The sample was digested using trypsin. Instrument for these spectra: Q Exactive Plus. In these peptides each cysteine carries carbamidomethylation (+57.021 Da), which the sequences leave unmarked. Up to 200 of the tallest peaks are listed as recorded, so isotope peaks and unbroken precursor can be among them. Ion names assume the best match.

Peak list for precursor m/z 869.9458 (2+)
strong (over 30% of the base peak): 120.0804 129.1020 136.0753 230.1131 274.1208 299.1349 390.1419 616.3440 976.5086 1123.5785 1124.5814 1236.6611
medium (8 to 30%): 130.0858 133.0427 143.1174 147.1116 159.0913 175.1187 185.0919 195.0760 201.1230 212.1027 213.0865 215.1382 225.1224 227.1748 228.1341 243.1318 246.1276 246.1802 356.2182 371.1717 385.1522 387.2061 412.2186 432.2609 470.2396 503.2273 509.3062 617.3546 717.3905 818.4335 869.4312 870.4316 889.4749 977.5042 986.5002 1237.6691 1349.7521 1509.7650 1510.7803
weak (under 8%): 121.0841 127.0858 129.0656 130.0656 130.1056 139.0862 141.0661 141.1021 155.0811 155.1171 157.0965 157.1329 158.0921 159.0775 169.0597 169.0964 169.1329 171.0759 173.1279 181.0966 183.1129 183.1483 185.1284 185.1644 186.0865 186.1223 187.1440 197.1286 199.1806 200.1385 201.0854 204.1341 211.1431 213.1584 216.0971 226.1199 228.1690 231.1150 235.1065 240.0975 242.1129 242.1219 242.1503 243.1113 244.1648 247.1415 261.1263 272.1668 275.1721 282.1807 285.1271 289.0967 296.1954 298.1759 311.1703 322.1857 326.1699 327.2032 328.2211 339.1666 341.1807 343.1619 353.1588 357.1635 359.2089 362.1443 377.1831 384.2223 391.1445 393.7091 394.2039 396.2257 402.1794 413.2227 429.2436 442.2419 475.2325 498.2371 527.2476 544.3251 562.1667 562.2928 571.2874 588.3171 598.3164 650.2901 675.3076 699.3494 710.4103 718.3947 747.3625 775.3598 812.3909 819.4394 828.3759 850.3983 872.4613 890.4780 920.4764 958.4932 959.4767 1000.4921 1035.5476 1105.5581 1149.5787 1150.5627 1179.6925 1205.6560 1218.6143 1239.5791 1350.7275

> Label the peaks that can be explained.
147.1116 -> y1 | 246.1802 -> y2 | 432.2609 -> y3 | 616.3440 -> y5 | 717.3905 -> y6 | 818.4335 -> y7 | 889.4749 -> y8 | 976.5086 -> y9 | 1123.5785 -> y10 | 562.2928 -> y10^2 | 1236.6611 -> y11 | 1349.7521 -> y12 | 1509.7650 -> y13 | 230.1131 -> b2 | 390.1419 -> b3 | 503.2273 -> b4 | 129.1020 -> y1-H2O | 130.0858 -> y1-NH3 | 228.1690 -> y2-H2O | 958.4932 -> y9-H2O | 959.4767 -> y9-NH3 | 1105.5581 -> y10-H2O | 212.1027 -> b2-H2O | 213.0865 -> b2-NH3 | 362.1443 -> a3 | 475.2325 -> a4 | 141.0661 -> int. SA-H2O | 157.0965 -> int. PS-CO | 159.0775 -> int. SA | 185.0919 -> int. PS | 199.1806 -> int. LL-CO | 227.1748 -> int. LL | 235.1065 -> int. FS | 246.1276 -> int. CL-CO | 274.1208 -> int. CL | 289.0967 -> int. QC | 353.1588 -> int. PSW-H2O | 371.1717 -> int. PSW | 387.2061 -> int. CLL | 402.1794 -> int. QCL | 470.2396 -> int. PSWV | 120.0804 -> immonium F | 133.0427 -> immonium C(cam) | 159.0913 -> immonium W | 121.0841 -> immonium F isotope | 130.1056 -> y1-H2O isotope | 231.1150 -> b2 isotope | 391.1445 -> b3 isotope | 718.3947 -> y6 isotope | 819.4394 -> y7 isotope | 890.4780 -> y8 isotope | 977.5042 -> y9 isotope | 1124.5814 -> y10 isotope | 1237.6691 -> y11 isotope | 1510.7803 -> y13 isotope

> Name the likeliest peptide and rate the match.
TQCLLFSATTPSWVK (confident, 99%)

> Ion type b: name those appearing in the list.
b2, b3 and b4.